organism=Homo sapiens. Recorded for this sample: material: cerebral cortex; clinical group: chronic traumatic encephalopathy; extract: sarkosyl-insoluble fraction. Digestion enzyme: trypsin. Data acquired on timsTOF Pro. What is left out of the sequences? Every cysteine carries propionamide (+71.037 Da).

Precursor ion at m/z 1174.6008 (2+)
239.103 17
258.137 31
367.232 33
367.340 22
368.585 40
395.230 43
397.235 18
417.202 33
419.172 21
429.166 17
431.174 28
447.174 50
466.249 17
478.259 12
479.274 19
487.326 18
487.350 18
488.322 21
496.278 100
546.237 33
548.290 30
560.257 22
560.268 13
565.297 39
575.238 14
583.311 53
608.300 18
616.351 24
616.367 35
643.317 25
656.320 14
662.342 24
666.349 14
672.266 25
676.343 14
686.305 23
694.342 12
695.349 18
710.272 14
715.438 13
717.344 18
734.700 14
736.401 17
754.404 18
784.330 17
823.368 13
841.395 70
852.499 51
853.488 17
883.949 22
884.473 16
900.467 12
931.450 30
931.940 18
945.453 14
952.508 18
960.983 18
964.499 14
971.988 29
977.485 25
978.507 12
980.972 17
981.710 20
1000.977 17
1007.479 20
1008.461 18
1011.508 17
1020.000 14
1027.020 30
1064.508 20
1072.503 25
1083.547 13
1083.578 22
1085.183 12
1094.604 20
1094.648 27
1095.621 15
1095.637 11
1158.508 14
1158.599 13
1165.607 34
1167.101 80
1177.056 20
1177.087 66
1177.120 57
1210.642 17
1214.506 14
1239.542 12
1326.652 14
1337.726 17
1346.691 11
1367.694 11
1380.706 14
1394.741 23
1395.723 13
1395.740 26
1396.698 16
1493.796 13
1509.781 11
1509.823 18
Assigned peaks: 487.326: y4 | 616.367: y5 | 715.438: y6 | 852.499: y7 | 1094.604: y9 | 1337.726: y11 | 1394.741: y12 | 754.404: y13++ | 977.485: y17++ | 1027.020: y18++ | 1083.578: y19++ | 395.230: b4 | 496.278: b5 | 583.311: b6 | 841.395: b8 | 1011.508: b10 | 1367.694: b13 | 931.450: b17++ | 980.972: b18++ | 964.499: y8-NH3 | 478.259: b5-H2O | 565.297: b6-H2O | 694.342: b7-H2O | 823.368: b8-H2O | 971.988: b18-H2O++ | 367.232: a4 | 1165.607: precursor-H2O++ | 417.202: internal VTSE | 447.174: internal TSEE | 1395.740: y12 M+1
Candidate: (pyro)-EAIVTSEELGQDLEHVEVLQK, moderate, 75%
Precursor neutral mass: 2347.187 Da